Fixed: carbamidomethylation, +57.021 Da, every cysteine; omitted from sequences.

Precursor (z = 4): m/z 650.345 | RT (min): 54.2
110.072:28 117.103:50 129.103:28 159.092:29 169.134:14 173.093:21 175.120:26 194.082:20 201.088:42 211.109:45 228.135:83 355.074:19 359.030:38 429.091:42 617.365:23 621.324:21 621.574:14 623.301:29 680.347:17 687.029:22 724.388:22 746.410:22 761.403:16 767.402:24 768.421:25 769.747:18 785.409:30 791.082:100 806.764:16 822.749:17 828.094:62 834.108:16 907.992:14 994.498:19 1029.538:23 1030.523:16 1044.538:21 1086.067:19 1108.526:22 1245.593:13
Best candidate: VQAELDETKIILHNTM(+15.99)ESLLER (good, 90%)
Modifications: oxidation on M16; Chemical formula: C111H188N30O39S; Theoretical neutral mass: 2597.3371 Da; Intensity explained: 50%; Cleavages seen: 10 of 21; Source protein: Synaptobrevin homolog YKT6 (YKT6, O15498); Location: 142-163; Protein's organism: Homo sapiens; Neutral mass: 2597.351 Da; Order not fixed by the main ion series: V1-Q2, D6-L12, T15-M16, S18-E21
Ion assignments:
imm(H): 110.072
internal AE-CO: 173.093
y1: 175.120
internal AE: 201.088
b2-NH3: 211.109
b2: 228.135
y5: 617.365
y10^2: 623.301
y18^3: 724.388
y6: 746.410
y19^3: 767.402
y20^3: 791.082
y8: 994.498
y17^2: 1029.538
y9-CH4SO: 1044.538
y9: 1108.526
y10: 1245.593

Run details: The sample comes from Homo sapiens. The digest was prepared with trypsin. Note that fragmentation was by HCD.